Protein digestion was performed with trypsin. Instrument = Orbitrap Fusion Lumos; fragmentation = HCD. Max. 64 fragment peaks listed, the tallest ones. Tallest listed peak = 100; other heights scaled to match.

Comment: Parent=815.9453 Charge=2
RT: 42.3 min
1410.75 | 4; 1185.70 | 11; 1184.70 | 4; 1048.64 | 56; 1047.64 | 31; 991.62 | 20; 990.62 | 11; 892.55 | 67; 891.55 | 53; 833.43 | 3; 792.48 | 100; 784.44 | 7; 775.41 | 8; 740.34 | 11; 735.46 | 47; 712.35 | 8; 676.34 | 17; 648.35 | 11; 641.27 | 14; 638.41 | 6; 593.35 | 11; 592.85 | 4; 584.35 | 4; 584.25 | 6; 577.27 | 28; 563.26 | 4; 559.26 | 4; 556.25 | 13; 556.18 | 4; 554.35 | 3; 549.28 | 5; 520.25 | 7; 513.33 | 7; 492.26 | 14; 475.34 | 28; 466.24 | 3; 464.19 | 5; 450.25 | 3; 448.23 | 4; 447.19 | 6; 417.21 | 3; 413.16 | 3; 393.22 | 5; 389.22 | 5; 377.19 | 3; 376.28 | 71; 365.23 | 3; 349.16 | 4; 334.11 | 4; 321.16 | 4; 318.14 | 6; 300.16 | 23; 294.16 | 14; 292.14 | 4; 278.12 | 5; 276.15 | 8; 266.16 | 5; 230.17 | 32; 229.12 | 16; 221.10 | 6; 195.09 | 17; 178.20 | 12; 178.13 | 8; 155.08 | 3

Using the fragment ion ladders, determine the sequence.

Charge 2+ and m/z 815.9453 put the neutral mass of the precursor at 1629.876 Da.

y ladder (C-terminus first), start = water + proton (19.018):
y1 376.28: +357.26 = K(+229.16)
y2 475.34: +99.06 = V
y3 638.41: +163.07 = Y
y4 735.46: +97.05 = P
y5 792.48: +57.02 = G
y6 891.55: +99.07 = V
y7 990.62: +99.07 = V
y8 1047.64: +57.02 = G
y9 1184.70: +137.06 = H
End of the y ladder to MH+: 446.18 = an unresolved gap

b series, read from the N-terminus, starting from a proton (1.007):
b2 229.12: +228.11 = a gap (could be D + L/I, or E + V, or M + P, in either order)
b3 300.16: +71.04 = A
b4 447.19: +147.03 = M(+15.99)
b5 584.25: +137.06 = H
b6 641.27: +57.02 = G
b7 740.34: +99.07 = V

Partial sequence: (228.11 Da)AM(ox)HGVVGPYVK(tmt).

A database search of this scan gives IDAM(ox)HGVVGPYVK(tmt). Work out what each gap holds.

228.11: ID, 228.111 by calculation
Calculated mass 1629.875 Da; observed 1629.876 Da.

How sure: very strong, 99%
What each peak is: 155.08 internal GP; 195.09 internal HG; 229.12 b2; 230.17 cleaved tag; 294.16 internal HGV; 300.16 b3; 318.14 internal GPY; 334.11 internal DAM(ox); 376.28 y1; 393.22 internal HGVV; 413.16 internal AM(ox)HG; 417.21 internal VGPY; 447.19 b4; 475.34 y2; 520.25 b5-CH4SO; 556.25 a5; 577.27 b6-CH4SO; 584.25 b5; 592.85 y9++; 638.41 y3; 641.27 b6; 676.34 b7-CH4SO; 712.35 a7; 735.46 y4; 740.34 b7; 775.41 b8-CH4SO; 792.48 y5; 891.55 y6; 990.62 y7; 1047.64 y8; 1184.70 y9